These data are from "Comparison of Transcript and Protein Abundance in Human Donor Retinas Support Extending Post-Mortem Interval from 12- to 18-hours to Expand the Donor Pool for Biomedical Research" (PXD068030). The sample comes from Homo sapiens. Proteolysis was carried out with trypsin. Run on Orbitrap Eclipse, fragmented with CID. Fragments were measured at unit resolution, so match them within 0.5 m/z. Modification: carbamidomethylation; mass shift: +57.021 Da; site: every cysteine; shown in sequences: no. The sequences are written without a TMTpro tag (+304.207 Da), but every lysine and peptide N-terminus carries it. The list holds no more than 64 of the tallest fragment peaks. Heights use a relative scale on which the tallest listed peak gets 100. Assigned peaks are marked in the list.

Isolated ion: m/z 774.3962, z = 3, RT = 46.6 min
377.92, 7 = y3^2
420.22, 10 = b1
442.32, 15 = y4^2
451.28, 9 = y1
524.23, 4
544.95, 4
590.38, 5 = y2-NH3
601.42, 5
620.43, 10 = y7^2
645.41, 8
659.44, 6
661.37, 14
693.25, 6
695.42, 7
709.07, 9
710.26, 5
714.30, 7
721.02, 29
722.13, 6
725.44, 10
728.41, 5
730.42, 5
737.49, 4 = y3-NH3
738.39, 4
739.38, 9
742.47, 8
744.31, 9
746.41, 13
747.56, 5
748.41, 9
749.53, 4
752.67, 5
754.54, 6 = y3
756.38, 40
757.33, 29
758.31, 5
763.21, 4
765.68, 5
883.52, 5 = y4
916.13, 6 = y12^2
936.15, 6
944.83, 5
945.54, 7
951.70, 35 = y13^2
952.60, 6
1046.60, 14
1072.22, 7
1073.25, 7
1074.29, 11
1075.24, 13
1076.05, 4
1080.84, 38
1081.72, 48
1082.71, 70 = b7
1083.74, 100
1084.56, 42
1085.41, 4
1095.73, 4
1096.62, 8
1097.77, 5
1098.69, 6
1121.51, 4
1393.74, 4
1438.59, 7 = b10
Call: DASSCQEQLDEFRK 99%
Mods: only the fixed ones
Elemental formula: C85[13C]14H159N23[15N]4O34S
Calculated monoisotopic mass: 2320.1615 Da
Precursor mass error: +2.3 ppm
Matched intensity: 23%
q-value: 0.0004
Source protein: Microtubule-actin cross-linking factor 1, isoforms 1/2/3/4/5 (MACF1, Q9UPN3)
Position in protein: 4321-4334